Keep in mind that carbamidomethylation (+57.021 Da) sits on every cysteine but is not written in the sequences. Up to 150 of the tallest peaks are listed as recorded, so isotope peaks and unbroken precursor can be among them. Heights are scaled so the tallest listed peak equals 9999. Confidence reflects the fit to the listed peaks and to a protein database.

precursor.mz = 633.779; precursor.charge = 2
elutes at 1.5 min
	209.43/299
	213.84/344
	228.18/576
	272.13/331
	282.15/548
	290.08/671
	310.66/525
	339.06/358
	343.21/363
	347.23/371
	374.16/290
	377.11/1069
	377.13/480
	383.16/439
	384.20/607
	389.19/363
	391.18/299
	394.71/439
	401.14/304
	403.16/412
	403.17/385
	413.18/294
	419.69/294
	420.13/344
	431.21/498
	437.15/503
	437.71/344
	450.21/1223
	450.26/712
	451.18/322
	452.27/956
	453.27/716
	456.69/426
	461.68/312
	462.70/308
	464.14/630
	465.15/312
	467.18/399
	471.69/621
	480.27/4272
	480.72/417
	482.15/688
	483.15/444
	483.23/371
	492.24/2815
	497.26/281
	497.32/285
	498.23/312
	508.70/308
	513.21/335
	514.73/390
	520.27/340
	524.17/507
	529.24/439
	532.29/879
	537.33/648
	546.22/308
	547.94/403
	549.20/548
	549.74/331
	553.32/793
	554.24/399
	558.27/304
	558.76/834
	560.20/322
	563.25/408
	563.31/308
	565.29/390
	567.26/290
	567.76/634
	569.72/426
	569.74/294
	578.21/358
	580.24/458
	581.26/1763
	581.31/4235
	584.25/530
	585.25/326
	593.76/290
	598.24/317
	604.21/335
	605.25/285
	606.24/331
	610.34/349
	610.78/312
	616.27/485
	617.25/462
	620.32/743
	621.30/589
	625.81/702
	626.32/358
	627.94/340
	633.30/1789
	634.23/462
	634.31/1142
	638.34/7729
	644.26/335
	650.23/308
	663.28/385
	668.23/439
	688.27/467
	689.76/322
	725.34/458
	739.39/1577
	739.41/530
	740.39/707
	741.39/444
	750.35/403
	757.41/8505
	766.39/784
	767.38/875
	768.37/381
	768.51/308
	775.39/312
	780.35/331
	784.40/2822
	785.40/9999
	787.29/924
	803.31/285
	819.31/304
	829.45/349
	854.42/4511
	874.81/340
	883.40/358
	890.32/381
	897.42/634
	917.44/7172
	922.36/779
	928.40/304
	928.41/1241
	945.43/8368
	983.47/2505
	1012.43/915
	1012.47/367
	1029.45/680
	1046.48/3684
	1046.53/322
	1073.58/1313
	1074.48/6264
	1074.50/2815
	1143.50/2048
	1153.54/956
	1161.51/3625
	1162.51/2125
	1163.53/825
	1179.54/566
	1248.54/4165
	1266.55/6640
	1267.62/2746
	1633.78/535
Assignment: RVSHTGFCESS [very high]
Mods: only the fixed ones
Elemental formula: C51H79N17O19S
Calculated mass: 1265.5459 Da
Share of listed intensity explained: 55%
Backbone bonds with an ion: 8 of 10
Precursor neutral mass: 1265.543 Da
Order not shown by the fragments: R1-S3
Assigned peaks: 785.40: b7, 757.41: a7, 945.43: b8, 638.34: b6, 917.44: a8, 1266.55: parent, 1074.48: b9, 480.27: b4, 581.31: b5, 1046.48: a9, 1161.51: b10, 1162.51: b10 iso1, 1143.50: b10-H2O, 581.26: b10 2+, 928.41: b8-NH3, 377.11: CES internal, 452.27: a4, 787.29: y7, 553.32: a5, 620.32: b6-H2O, 482.15: y4, 290.08: CE internal, 464.14: y4-H2O, 384.20: b7-H2O 2+, 621.30: b6-NH3, 228.18: a2, 282.15: b5-H2O 2+, 310.66: b6-H2O 2+, 437.15: FCE internal, 483.15: y4 iso1, 383.16: SHTG internal, 668.23: y6-H2O, 343.21: b3, 610.34: a6, 465.15: y4-H2O iso1, 563.31: b5-H2O

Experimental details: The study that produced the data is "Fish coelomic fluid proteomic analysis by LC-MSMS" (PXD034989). Proteolysis was carried out with trypsin. The mass spectrometer was timsTOF Pro.